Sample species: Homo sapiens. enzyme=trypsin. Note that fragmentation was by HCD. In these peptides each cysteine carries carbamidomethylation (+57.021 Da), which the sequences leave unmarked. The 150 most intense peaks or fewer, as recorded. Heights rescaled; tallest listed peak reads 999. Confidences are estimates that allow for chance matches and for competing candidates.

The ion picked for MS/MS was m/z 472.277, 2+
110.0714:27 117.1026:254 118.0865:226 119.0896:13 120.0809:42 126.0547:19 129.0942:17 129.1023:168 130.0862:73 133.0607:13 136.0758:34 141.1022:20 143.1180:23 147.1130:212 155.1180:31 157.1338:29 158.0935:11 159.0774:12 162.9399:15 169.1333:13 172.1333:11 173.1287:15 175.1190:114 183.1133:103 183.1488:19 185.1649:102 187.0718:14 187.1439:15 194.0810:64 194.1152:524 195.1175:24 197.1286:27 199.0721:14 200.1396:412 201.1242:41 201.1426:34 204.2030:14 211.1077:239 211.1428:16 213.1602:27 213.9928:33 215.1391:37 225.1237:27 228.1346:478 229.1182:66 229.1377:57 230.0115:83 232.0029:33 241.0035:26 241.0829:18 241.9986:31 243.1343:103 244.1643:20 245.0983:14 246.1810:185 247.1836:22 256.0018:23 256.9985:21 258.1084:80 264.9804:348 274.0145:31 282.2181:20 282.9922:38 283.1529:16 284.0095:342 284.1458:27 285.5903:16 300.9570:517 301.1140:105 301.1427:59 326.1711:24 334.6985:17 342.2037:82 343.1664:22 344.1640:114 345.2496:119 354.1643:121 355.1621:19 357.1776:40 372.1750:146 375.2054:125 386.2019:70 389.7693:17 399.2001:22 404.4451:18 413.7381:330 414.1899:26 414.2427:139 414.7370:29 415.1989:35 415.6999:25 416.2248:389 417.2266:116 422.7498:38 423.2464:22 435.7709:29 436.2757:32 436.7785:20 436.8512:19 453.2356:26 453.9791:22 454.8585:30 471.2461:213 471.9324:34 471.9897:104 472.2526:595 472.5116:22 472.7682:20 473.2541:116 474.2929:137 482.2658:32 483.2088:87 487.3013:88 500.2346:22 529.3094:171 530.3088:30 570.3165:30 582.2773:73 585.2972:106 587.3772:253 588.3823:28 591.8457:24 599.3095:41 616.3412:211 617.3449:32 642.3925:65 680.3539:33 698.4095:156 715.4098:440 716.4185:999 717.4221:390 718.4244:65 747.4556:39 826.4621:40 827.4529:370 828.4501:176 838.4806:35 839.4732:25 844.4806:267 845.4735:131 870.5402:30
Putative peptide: VQEIQ[Deamidated]VVK - 0.99
Modified residues: deamidation on Q5 | Chemical formula: C42H74N10O14 | Source protein: Large ribosomal subunit protein bL19m (MRPL19, P49406) | Organism: Homo sapiens | Measured neutral mass: 942.539 Da
Assigned peaks: 129.1023 y1-H2O, 130.0862 y1-NH3, 147.1130 y1, 200.1396 a2, 201.1426 a2 M+1, 211.1077 b2-NH3, 228.1346 b2, 229.1377 b2 M+1, 246.1810 y2, 247.1836 y2 M+1, 342.2037 internal-IQ[Deamidated]V, 345.2496 y3, 354.1643 internal-EIQ[Deamidated]-H2O, 357.1776 b3, 372.1750 internal-EIQ[Deamidated], 413.7381 y7-H2O 2+, 414.2427 y7-H2O 2+ M+1, 453.2356 b4-NH3, 471.2461 internal-EIQ[Deamidated]V, 474.2929 y4, 500.2346 internal-QEIQ[Deamidated], 582.2773 b5-NH3, 587.3772 y5, 588.3823 y5 M+1, 599.3095 b5, 698.4095 y6-H2O, 716.4185 y6, 717.4221 y6 M+1, 718.4244 y6 M+2, 826.4621 y7-H2O, 827.4529 y7-NH3, 828.4501 y7-NH3 M+1, 844.4806 y7